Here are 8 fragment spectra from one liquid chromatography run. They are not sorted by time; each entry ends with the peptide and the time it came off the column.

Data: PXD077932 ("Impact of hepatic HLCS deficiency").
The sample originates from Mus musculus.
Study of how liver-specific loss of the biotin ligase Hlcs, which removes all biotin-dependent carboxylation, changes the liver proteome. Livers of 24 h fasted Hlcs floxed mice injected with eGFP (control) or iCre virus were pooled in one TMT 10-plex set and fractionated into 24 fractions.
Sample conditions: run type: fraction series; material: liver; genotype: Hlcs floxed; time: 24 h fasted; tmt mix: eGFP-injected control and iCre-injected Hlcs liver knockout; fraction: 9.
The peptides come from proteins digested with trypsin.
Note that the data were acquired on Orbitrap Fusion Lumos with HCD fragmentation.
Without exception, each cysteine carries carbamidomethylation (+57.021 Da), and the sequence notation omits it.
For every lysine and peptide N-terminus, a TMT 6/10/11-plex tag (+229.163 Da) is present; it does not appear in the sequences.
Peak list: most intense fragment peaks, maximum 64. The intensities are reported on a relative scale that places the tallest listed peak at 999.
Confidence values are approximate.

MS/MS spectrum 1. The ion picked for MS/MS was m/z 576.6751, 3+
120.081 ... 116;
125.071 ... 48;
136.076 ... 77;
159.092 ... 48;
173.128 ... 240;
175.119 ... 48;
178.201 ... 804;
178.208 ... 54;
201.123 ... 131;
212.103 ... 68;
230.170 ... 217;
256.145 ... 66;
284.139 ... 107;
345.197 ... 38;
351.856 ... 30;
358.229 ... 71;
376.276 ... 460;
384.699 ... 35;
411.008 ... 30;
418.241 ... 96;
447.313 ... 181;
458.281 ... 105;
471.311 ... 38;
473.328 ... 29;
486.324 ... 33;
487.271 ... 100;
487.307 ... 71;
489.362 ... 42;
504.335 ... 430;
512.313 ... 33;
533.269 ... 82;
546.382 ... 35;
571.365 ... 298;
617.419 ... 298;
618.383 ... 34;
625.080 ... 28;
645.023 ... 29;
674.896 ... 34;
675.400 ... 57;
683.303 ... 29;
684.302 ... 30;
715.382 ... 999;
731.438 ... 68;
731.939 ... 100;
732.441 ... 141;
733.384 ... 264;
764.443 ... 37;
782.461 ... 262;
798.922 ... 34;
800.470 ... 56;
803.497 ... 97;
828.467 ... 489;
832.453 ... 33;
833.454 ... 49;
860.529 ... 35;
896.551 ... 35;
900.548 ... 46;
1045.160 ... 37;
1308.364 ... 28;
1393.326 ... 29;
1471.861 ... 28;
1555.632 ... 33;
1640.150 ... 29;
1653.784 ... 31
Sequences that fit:
- QELDLPWLQK [very strong]
Matched peaks: 376.276: y1 | 504.335: y2 | 617.419: y3 | 803.497: y4 | 900.548: y5 | 358.229: b1 | 487.271: b2 | 715.382: b4 | 828.467: b5 | 486.324: y2-H2O | 487.307: y2-NH3 | 800.470: a5 | 256.145: PW-CO internal | 284.139: PW internal | 159.092: immonium W | 230.170: whole tag
Retention time: 70.3 min

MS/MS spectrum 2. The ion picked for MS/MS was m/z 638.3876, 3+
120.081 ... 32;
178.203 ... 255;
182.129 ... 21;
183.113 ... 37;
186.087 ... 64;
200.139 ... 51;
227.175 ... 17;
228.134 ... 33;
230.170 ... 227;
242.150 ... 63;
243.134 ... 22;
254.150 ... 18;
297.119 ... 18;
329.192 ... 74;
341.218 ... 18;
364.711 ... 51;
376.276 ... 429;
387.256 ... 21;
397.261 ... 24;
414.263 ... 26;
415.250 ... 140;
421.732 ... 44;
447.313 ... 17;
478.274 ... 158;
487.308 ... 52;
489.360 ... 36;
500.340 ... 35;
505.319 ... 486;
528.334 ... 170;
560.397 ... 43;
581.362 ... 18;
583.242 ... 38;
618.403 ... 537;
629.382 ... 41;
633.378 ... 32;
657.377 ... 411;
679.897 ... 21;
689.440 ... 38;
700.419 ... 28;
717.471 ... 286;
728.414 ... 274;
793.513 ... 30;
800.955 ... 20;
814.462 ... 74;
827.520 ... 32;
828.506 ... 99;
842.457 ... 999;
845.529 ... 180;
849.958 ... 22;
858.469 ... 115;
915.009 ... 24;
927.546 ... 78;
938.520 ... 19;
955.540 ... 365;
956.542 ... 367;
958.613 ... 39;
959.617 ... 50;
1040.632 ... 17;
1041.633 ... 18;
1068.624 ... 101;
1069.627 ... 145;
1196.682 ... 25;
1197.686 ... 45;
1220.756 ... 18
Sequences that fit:
- GQLEANLLQVLEK [very strong]
Matched peaks: 376.276: y1 | 505.319: y2 | 618.403: y3 | 717.471: y4 | 845.529: y5 | 958.613: y6 | 415.250: b2 | 528.334: b3 | 657.377: b4 | 728.414: b5 | 842.457: b6 | 955.540: b7 | 1068.624: b8 | 1196.682: b9 | 487.308: y2-H2O | 827.520: y5-H2O | 828.506: y5-NH3 | 414.263: y5-H2O++ | 938.520: b7-NH3 | 387.256: a2 | 500.340: a3 | 629.382: a4 | 700.419: a5 | 814.462: a6 | 927.546: a7 | 1040.632: a8 | 186.087: AN internal | 200.139: NL-CO internal | 227.175: LL internal | 228.134: NL internal | 242.150: QL internal | 243.134: LE internal | 341.218: NLL internal | 230.170: whole tag | 956.542: b7 isotope | 1041.633: a8 isotope
Looks chimeric with: IHTIVISVQHNEDITLEAMQEALK (5+), giving 489.360: y2 | 560.397: y3 | 581.362: b3 | 689.440: y4 | 793.513: b5 | 1220.756: b9
Retention time: 74.1 min

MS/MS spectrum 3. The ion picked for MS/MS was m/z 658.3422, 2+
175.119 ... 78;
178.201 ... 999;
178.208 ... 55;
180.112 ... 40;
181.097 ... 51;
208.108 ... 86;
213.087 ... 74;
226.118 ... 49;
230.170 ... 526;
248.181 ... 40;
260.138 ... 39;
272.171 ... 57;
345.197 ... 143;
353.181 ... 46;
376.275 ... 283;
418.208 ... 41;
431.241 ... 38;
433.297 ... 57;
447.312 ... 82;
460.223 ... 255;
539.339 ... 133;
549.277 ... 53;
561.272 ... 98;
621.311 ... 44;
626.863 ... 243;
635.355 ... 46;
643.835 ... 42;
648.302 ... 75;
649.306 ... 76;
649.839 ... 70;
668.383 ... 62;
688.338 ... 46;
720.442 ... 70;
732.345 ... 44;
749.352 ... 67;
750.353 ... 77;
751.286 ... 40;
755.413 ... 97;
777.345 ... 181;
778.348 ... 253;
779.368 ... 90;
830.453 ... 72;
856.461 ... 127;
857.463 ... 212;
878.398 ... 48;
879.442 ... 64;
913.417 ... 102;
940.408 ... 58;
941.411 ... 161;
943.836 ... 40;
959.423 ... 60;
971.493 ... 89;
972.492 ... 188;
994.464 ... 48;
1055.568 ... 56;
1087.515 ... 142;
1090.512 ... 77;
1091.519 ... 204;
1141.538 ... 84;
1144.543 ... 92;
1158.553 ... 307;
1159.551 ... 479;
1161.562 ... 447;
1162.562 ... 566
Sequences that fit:
- DDTSEYK [very strong]
Matched peaks: 376.275: y1 | 539.339: y2 | 668.383: y3 | 755.413: y4 | 856.461: y5 | 971.493: y6 | 345.197: b1 | 460.223: b2 | 561.272: b3 | 648.302: b4 | 777.345: b5 | 940.408: b6 | 749.352: a5 | 230.170: whole tag
Retention time: 30.8 min

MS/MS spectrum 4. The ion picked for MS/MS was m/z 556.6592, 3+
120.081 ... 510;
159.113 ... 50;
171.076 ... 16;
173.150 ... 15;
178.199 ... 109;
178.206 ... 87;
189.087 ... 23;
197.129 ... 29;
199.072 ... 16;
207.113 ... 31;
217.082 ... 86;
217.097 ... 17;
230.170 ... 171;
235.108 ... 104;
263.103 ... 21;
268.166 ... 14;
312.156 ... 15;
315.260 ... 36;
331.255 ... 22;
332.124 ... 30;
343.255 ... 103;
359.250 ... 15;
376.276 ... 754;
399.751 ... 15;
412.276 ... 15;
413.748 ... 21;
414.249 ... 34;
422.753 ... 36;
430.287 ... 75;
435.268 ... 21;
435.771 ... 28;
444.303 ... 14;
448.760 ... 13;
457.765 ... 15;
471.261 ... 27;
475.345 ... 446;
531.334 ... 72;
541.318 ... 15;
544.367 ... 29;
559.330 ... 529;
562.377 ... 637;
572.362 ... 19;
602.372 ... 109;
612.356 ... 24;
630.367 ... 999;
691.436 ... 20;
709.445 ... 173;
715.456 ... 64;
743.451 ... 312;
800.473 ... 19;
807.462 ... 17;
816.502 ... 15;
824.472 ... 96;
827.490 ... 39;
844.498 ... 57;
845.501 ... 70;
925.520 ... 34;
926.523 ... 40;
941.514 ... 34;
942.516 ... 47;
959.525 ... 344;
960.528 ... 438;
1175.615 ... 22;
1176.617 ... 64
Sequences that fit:
- LSEALTDFSVK [very strong]
Matched peaks: 376.276: y1 | 475.345: y2 | 562.377: y3 | 709.445: y4 | 824.472: y5 | 925.520: y6 | 343.255: b1 | 430.287: b2 | 559.330: b3 | 630.367: b4 | 743.451: b5 | 844.498: b6 | 959.525: b7 | 359.250: y1-NH3 | 544.367: y3-H2O | 691.436: y4-H2O | 412.276: b2-H2O | 541.318: b3-H2O | 612.356: b4-H2O | 941.514: b7-H2O | 1175.615: b9-H2O | 315.260: a1 | 531.334: a3 | 602.372: a4 | 715.456: a5 | 816.502: a6 | 189.087: SE-CO internal | 199.072: SE-H2O internal | 207.113: FS-CO internal | 217.082: SE internal | 217.097: FS-H2O internal | 235.108: FS internal | 263.103: DF internal | 120.081: immonium F | 230.170: whole tag
Retention time: 67.1 min

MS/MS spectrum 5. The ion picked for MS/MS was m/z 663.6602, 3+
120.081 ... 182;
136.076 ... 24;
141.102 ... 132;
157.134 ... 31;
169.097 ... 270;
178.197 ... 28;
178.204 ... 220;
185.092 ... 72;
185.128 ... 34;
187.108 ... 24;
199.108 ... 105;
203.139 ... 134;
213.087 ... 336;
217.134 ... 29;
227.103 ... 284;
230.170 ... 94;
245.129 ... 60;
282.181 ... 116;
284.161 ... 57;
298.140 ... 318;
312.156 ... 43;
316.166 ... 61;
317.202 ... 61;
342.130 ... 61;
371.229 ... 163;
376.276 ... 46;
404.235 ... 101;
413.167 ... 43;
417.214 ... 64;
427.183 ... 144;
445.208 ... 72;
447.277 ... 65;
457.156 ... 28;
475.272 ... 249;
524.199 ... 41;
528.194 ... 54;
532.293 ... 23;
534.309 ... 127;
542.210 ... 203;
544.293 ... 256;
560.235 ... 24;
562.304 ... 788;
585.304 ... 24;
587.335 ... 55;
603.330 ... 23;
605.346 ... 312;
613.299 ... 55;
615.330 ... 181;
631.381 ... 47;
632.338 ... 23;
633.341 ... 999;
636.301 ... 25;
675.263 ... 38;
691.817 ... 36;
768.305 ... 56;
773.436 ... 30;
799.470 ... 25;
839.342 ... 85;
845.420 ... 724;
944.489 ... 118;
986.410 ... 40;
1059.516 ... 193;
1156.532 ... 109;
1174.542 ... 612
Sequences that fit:
- SSASAPDVDDPEAFPALA [very strong]
Matched peaks: 203.139: y2 | 371.229: y4 | 317.202: b1 | 404.235: b2 | 475.272: b3 | 562.304: b4 | 633.341: b5 | 845.420: b7 | 944.489: b8 | 1059.516: b9 | 1174.542: b10 | 185.128: y2-H2O | 544.293: b4-H2O | 615.330: b5-H2O | 1156.532: b10-H2O | 447.277: a3 | 534.309: a4 | 605.346: a5 | 141.102: AP-CO internal | 169.097: AP internal | 185.092: PD-CO internal | 199.108: PE-CO internal | 213.087: PD internal | 217.134: FP-CO internal | 227.103: PE internal | 245.129: FP internal | 282.181: PAL internal | 298.140: PEA internal | 312.156: PDV internal | 316.166: AFP internal | 342.130: DPE internal | 413.167: DPEA internal | 427.183: PDVD internal | 445.208: PEAF internal | 457.156: DDPE internal | 542.210: PDVDD internal | 613.299: PEAFPA internal | 120.081: immonium F | 230.170: whole tag
Retention time: 64.6 min

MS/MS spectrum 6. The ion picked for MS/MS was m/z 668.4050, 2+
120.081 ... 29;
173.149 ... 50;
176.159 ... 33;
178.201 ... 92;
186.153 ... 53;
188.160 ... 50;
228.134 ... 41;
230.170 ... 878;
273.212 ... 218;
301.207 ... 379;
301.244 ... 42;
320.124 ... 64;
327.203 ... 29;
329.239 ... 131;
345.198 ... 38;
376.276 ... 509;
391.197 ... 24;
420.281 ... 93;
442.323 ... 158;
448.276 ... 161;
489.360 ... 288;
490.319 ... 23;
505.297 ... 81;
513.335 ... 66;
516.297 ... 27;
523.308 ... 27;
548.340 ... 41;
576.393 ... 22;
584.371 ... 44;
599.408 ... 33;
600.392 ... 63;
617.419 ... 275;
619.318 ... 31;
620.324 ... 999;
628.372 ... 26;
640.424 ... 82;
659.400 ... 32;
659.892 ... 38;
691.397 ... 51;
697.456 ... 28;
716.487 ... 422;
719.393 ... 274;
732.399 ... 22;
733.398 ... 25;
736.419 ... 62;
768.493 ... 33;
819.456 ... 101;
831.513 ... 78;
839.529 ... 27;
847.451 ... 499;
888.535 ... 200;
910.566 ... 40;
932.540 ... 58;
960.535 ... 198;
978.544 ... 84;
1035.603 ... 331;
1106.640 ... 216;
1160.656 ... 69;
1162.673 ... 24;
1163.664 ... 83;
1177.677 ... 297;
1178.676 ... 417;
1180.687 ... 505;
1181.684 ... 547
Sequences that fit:
- AFGDVQLK [very strong]
Matched peaks: 376.276: y1 | 489.360: y2 | 617.419: y3 | 716.487: y4 | 831.513: y5 | 888.535: y6 | 1035.603: y7 | 301.207: b1 | 448.276: b2 | 505.297: b3 | 620.324: b4 | 719.393: b5 | 847.451: b6 | 960.535: b7 | 599.408: y3-H2O | 600.392: y3-NH3 | 273.212: a1 | 420.281: a2 | 691.397: a5 | 819.456: a6 | 932.540: a7 | 659.400: prec-H2O++ | 659.892: prec-NH3++ | 228.134: VQ internal | 320.124: FGD internal | 120.081: immonium F | 230.170: whole tag
Retention time: 57.2 min

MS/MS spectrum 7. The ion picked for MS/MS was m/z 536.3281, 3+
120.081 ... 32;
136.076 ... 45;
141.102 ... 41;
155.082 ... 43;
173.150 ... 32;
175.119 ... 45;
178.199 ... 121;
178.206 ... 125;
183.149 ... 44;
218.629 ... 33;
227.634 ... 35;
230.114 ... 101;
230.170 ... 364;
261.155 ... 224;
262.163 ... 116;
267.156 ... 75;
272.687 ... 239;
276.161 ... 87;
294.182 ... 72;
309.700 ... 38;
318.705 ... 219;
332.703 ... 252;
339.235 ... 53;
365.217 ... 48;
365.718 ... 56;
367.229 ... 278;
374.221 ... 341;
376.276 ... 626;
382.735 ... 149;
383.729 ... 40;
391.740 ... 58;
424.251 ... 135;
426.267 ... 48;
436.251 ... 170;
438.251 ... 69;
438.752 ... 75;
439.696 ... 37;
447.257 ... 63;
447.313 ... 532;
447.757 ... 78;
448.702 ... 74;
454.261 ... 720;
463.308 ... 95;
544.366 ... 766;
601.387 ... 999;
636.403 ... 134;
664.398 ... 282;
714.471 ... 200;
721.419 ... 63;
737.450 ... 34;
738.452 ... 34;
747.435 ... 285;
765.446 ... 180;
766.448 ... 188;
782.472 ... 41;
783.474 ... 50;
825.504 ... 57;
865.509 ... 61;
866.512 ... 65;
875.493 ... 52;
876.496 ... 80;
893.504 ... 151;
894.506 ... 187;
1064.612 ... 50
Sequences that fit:
- HSPLTQLGPAK [very strong]
Matched peaks: 376.276: y1 | 447.313: y2 | 544.366: y3 | 272.687: y3++ | 601.387: y4 | 714.471: y5 | 367.229: b1 | 454.261: b2 | 227.634: b2++ | 276.161: b3++ | 664.398: b4 | 332.703: b4++ | 765.446: b5 | 893.504: b6 | 447.257: b6++ | 825.504: y6-NH3 | 436.251: b2-H2O | 218.629: b2-H2O++ | 267.156: b3-H2O++ | 747.435: b5-H2O | 374.221: b5-H2O++ | 875.493: b6-H2O | 438.251: b6-H2O++ | 339.235: a1 | 426.267: a2 | 636.403: a4 | 737.450: a5 | 865.509: a6 | 155.082: GP internal | 230.114: TQ internal | 230.170: whole tag | 438.752: b6-H2O++ isotope | 866.512: a6 isotope
Retention time: 42.4 min

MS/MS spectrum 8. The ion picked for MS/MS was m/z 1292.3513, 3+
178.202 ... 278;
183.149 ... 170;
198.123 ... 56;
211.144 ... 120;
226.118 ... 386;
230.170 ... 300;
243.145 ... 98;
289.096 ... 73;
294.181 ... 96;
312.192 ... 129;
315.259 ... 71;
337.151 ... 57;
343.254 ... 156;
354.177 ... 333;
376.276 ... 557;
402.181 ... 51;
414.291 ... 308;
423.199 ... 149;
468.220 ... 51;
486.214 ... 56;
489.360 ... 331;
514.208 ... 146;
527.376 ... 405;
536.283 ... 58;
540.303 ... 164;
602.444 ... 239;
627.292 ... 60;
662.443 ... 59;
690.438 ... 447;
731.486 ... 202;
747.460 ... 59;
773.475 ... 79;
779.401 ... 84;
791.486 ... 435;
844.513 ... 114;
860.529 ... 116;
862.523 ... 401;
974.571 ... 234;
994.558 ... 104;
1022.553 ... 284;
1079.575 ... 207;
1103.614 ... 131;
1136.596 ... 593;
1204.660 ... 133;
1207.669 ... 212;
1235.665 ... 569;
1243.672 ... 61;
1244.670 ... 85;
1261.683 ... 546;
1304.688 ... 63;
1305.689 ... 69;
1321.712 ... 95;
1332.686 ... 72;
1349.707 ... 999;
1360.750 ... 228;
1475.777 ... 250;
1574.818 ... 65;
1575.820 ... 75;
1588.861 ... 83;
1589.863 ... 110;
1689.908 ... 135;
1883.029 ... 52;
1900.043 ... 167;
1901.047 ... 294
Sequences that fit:
- LALYTACGGVNPQQCLPITLDVGTENEELLK [very strong]
Matched peaks: 376.276: y1 | 489.360: y2 | 602.444: y3 | 731.486: y4 | 860.529: y5 | 974.571: y6 | 1103.614: y7 | 1204.660: y8 | 1261.683: y9 | 1360.750: y10 | 1475.777: y11 | 1588.861: y12 | 1689.908: y13 | 1900.043: y15 | 343.254: b1 | 414.291: b2 | 527.376: b3 | 690.438: b4 | 791.486: b5 | 862.523: b6 | 1022.553: b7 | 1079.575: b8 | 1136.596: b9 | 1235.665: b10 | 1349.707: b11 | 1574.818: b13 | 1243.672: y9-H2O | 1883.029: y15-NH3 | 773.475: b5-H2O | 844.513: b6-H2O | 1332.686: b11-NH3 | 315.259: a1 | 662.443: a4 | 994.558: a7 | 1207.669: a10 | 1321.712: a11 | 183.149: LP-CO internal | 198.123: PQ-CO internal | 211.144: LP internal | 226.118: PQ internal | 289.096: QC internal | 294.181: PIT-H2O internal | 312.192: PIT internal | 354.177: PQQ internal | 402.181: QCL internal | 468.220: NPQQ internal | 514.208: PQQC internal | 540.303: PITLD internal | 627.292: PQQCL internal | 230.170: whole tag | 1244.670: y9-H2O isotope | 1575.820: b13 isotope | 1589.863: y12 isotope | 1901.047: y15 isotope
Retention time: 73.7 min